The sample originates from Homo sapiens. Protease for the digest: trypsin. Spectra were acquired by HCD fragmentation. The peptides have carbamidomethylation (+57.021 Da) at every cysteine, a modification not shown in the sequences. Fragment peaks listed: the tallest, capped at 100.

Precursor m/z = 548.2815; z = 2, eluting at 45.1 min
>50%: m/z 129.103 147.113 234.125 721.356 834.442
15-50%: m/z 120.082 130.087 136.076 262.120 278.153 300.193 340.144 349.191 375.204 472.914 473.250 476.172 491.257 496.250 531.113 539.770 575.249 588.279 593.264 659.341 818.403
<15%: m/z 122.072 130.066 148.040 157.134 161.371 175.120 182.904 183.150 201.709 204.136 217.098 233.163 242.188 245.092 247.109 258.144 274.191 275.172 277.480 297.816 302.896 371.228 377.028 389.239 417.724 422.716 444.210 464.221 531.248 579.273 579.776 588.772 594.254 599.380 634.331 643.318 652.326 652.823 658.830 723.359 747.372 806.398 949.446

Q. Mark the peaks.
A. 120.082: imm F, 129.103: y1-H2O, 130.087: y1-NH3, 147.113: y1, 234.125: a2, 242.188: int. LK, 245.092: b2-NH3, 258.144: int. KE, 262.120: b2, 278.153: y2, 349.191: y3, 371.228: int. LKE, 375.204: b3, 417.724: y7++, 444.210: int. KEDA, 464.221: y4, 491.257: y8++, 539.770: p-NH3++, 575.249: y5-H2O, 593.264: y5, 721.356: y6, 747.372: b6, 818.403: b7, 834.442: y7, 949.446: b8

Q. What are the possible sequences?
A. NFLKEDAMK
Posterior probability: 99%
Could also be: nothing close

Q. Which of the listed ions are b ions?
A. b2, b3, b6, b7 and b8.

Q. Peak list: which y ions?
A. y1, y2, y3, y4, y5, y6, y7 and y8.

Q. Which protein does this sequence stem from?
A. MHC class I polypeptide-related sequence A (MICA, Q29983), residues 167 to 175.